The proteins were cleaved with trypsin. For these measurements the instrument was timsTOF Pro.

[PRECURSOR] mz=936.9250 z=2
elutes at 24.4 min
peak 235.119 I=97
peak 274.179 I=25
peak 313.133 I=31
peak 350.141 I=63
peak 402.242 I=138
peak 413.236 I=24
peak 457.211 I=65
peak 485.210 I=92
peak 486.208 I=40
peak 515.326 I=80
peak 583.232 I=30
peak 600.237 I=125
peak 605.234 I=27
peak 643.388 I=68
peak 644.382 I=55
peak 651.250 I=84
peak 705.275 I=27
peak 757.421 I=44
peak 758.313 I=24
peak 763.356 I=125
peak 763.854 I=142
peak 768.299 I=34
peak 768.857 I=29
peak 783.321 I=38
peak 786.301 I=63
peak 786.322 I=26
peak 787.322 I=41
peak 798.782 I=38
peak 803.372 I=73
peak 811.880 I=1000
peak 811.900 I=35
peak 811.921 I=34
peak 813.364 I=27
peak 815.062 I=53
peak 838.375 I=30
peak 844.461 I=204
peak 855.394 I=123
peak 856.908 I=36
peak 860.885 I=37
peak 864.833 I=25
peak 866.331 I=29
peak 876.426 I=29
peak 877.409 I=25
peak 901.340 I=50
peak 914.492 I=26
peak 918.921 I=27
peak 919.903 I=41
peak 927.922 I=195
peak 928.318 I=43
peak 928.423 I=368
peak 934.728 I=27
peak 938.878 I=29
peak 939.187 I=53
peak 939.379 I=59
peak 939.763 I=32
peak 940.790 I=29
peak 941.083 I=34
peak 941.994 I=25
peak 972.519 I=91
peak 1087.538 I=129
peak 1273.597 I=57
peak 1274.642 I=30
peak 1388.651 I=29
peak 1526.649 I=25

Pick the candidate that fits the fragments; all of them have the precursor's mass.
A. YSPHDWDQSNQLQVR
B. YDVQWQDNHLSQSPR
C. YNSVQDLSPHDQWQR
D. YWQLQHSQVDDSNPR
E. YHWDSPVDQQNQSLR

A = YSPHDWDQSNQLQVR. b and y ions with a match: 15 for A, 1 for B, 1 for C, 1 for D and 3 for E.

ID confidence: secure, 99%
Annotated peaks:
- 235.119: int. PH
- 350.141: int. PHD
- 402.242: y(3)
- 485.210: b(4)
- 515.326: y(4)
- 600.237: b(5)
- 643.388: y(5)
- 651.250: int. PHDWD
- 757.421: y(6)
- 763.356: y(12)^2
- 763.854: y(12)^2 iso1
- 768.299: b(6)-18
- 786.322: b(6)
- 803.372: y(13)-17^2
- 811.880: y(13)^2
- 844.461: y(7)
- 855.394: y(14)^2
- 901.340: b(7)
- 927.922: precursor-18^2
- 928.423: precursor-17^2
- 972.519: y(8)
- 1087.538: y(9)
- 1388.651: y(11)